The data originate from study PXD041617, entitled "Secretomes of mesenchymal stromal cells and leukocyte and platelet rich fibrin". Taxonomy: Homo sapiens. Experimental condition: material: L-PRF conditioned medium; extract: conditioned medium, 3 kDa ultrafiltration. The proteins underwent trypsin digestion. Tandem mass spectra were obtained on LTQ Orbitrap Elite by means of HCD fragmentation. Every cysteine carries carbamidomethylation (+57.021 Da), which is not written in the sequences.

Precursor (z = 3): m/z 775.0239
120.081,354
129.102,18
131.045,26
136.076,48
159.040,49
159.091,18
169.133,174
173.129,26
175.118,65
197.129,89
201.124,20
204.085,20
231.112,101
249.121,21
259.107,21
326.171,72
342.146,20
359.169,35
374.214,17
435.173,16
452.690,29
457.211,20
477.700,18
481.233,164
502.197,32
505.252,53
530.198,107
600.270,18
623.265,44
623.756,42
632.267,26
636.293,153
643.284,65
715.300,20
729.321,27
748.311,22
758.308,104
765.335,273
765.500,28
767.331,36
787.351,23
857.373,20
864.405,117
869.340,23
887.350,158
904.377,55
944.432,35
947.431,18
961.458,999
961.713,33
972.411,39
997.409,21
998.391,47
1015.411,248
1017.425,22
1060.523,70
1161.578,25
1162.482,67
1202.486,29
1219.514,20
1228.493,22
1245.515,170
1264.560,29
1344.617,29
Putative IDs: {"(carb)-DSFHLDEQFTVPVEMMQAR": "strong, 85%"}
Modified residues: carbamylation on the N-terminus
Chemical formula: C100H151N27O33S2
Error: +3.9 ppm
Share of listed intensity explained: 85%
Cleavages seen: 15 of 18
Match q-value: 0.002
Source protein: Alpha-2-antiplasmin (SERPINF2, P08697)
Measured neutral mass: 2322.050 Da
Residues the ladder does not order: S2-H4, Q17-A18
Marked peaks: y1 175.12, y3 374.21, y4 505.25, y5 636.29, y6 765.34, y7 864.41, y8 961.46, y8 2+ 481.23, y9 1060.52, y10 1161.58, b1 159.04, b4 530.20, b5 643.28, b6 758.31, b7 887.35, b8 1015.41, b9 1162.48, b10 2+ 632.27, y6-NH3 748.31, y8-NH3 944.43, b7-H2O 869.34, b7-H2O 2+ 435.17, b8-H2O 997.41, b8-NH3 998.39, b10-H2O 1245.52, b10-H2O 2+ 623.27, b10-NH3 2+ 623.76, a1 131.05, VP-CO internal 169.13, TV-CO internal 173.13, VP internal 197.13, TV internal 201.12, FT-H2O internal 231.11, FT internal 249.12, PVE internal 326.17, PVEM internal 457.21, Imm-F 120.08